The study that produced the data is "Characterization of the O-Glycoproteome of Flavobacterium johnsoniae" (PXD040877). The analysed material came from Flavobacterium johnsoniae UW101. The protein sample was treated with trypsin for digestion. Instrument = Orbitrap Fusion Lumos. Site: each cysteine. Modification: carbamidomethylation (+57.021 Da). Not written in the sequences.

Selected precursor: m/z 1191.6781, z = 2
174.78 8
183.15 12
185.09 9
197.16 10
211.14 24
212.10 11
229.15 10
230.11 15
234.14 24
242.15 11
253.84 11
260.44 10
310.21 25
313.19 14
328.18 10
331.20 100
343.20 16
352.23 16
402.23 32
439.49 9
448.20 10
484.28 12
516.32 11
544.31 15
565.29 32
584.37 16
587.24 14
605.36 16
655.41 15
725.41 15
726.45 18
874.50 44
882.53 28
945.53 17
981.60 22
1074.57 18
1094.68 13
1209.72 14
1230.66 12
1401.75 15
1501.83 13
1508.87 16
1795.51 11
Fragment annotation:
y_2 +SK 234.14
y_3 +P 331.20
y_4 +A 402.23
y_5 +Y 565.29
y_8 +PLV 874.50
y_9 +A 945.53
y_10 +E 1074.57
y_13 +LDV 1401.75
b_5 584.37
b_6 +A 655.41
b_7 +A 726.45
b_8 +K(+27.99) 882.53
b_9 +V 981.60
b_10 +L 1094.68
b_11 +D 1209.72
b_11++ 605.36
b_14 +VEA 1508.87
y_3-H2O 313.19
b_3-H2O 352.23
int(PL-CO) 183.15
int(PS) 185.09
int(PL) 211.14
int(QT-H2O) 212.10
int(QT) 230.11
int(LQ) 242.15
int(PLV) 310.21
int(VLD) 328.18
int(LQT) 343.20
int(K(+27.99)VLD) 484.28
int(PLVYA) 544.31
Ranking:
- KLQTLAAK(+27.99)VLDVEAPLVYAPSK, 0.90
Monoisotopic mass: 2381.3570 Da
Error: -6.4 ppm
Share of listed intensity explained: 81%
Stretches of unproven order: K1-L5, P15-V17, S21-K22